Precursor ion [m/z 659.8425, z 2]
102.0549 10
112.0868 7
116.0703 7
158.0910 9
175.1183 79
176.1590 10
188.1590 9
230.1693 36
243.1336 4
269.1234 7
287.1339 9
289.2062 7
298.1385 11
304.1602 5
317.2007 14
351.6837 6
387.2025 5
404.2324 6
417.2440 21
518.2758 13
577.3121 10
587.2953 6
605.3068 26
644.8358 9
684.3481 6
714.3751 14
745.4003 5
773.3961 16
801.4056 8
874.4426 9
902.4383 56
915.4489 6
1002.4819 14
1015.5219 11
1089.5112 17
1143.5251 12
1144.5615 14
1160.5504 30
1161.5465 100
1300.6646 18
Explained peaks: y1 (175.1183), y2 (304.1602), y3 (417.2440), y6 (714.3751), y7 (801.4056), y8 (915.4489), y9 (1002.4819), b1 (317.2007), b2 (404.2324), b3 (518.2758), b4 (605.3068), b6 (773.3961), b7 (902.4383), b8 (1015.5219), b9 (1144.5615), y1-NH3 (158.0910), y2-NH3 (287.1339), b4-H2O (587.2953), b5-H2O (684.3481), a1 (289.2062), a4 (577.3121), a6 (745.4003), a7 (874.4426), int EI (243.1336), int PAE (298.1385), imm E (102.0549), imm R-NH3 (112.0868), tag ion (230.1693)
Call: (tmt)-SSNSPAEIER
Est. probability: 0.99
Elemental formula: C51[13C]4H92N15[15N]O21
Precursor mass error: -1.7 ppm
Cleavages seen: 8 of 9
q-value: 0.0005
Organism: Nematostella vectensis
Order not fixed by the main ion series: P5-A6

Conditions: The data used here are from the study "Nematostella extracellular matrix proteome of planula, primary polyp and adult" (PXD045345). Organism: Nematostella vectensis. Recorded for this sample: material: decellularized mesoglea (extracellular matrix). The enzyme used for digestion was trypsin. Run on Q Exactive.